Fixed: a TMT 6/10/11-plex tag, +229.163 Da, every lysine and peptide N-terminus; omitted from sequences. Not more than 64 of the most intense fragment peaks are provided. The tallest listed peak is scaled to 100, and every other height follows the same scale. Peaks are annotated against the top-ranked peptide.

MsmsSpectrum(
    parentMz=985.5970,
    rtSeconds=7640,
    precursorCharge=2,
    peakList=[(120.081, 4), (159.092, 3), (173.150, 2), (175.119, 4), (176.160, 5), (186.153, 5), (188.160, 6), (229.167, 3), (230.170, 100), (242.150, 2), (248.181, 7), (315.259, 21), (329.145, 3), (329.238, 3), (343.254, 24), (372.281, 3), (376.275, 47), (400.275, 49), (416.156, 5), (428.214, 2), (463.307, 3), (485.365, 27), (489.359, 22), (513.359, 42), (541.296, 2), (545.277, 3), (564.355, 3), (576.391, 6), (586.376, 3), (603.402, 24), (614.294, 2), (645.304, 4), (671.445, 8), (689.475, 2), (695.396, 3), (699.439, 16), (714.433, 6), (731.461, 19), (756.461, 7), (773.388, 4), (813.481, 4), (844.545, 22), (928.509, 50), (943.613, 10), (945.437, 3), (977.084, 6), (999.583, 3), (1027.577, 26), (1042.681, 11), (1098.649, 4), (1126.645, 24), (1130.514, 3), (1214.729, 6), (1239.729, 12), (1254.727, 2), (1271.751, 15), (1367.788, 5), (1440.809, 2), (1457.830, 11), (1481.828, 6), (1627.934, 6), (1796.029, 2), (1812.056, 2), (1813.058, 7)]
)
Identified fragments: y1 +K 376.275 | y2 +L 489.359 | y3 +N 603.402 | y4 +Q 731.461 | y5 +L 844.545 | y6 +V 943.613 | y7 +V 1042.681 | y9 +GD 1214.729 | y10 +G 1271.751 | y11 +W 1457.830 | y13 +GI 1627.934 | b1 +I 343.254 | b2 +G 400.275 | b3 +I 513.359 | b4 +W 699.439 | b5 +G 756.461 | b6 +G 813.481 | b7 +D 928.509 | b8 +V 1027.577 | b9 +V 1126.645 | b10 +L 1239.729 | b11 +Q 1367.788 | b12 +N 1481.828 | y3-17 586.376 | y4-17 714.433 | y10-17 1254.727 | y11-17 1440.809 | a1 315.259 | a2 372.281 | a3 485.365 | a4 671.445 | a8 999.583 | a9 1098.649 | precursor-17^2 977.084 | LQ internal 242.150 | GGDV internal 329.145 | WGGD internal 416.156 | Imm-W 159.092 | tag ion 230.170
Rank 1: IGIWGGDVVLQNLK
Est. probability: 99%
Modifications: only the fixed ones; Molecular formula: C86[13C]8H154N20[15N]2O23; Bonds covered: 13 of 13; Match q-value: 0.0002; Precursor neutral mass: 1969.179 Da; Residues whose order the peaks leave open: none

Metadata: Material from Drosophila melanogaster was analysed. The sample: run type: fraction series; strain: w1118; material: thorax (skeletal muscle), male; mixed conditions: age 1 week and 8 weeks; fraction: 15. Peptides were generated by digestion with trypsin. These are HCD spectra acquired on Orbitrap Fusion.